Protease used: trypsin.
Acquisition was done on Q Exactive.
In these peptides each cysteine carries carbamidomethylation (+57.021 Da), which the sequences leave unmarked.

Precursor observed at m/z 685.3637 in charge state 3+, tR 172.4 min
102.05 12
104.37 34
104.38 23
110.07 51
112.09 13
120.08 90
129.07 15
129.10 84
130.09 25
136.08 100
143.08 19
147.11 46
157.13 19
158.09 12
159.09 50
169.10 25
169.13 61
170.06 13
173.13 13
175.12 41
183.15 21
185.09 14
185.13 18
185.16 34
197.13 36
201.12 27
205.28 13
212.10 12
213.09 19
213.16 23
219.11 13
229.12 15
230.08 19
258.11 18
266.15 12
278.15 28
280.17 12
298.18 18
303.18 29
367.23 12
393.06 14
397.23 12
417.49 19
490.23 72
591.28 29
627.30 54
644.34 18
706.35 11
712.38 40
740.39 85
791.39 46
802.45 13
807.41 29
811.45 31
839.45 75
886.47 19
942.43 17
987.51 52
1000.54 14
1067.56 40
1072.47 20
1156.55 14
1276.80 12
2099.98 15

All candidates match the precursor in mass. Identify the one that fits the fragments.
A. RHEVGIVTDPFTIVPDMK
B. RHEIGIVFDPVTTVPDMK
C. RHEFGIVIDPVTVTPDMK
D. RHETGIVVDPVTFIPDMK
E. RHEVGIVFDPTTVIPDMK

C: RHEFGIVIDPVTVTPDMK.

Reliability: 0.99
Assignments: {"y1": 147.11, "y2": 278.15, "y4": 490.23, "y5": 591.28, "y7": 791.39, "y9": 987.51, "b5": 627.30, "b6": 740.39, "b7": 839.45, "b9": 1067.56, "y1-H2O": 129.10, "y1-NH3": 130.09, "a6": 712.38, "a7": 811.45, "internal PVT-H2O": 280.17, "internal PVT": 298.18, "imm. E": 102.05, "imm. H": 110.07, "imm. R-NH3": 112.09, "imm. F": 120.08}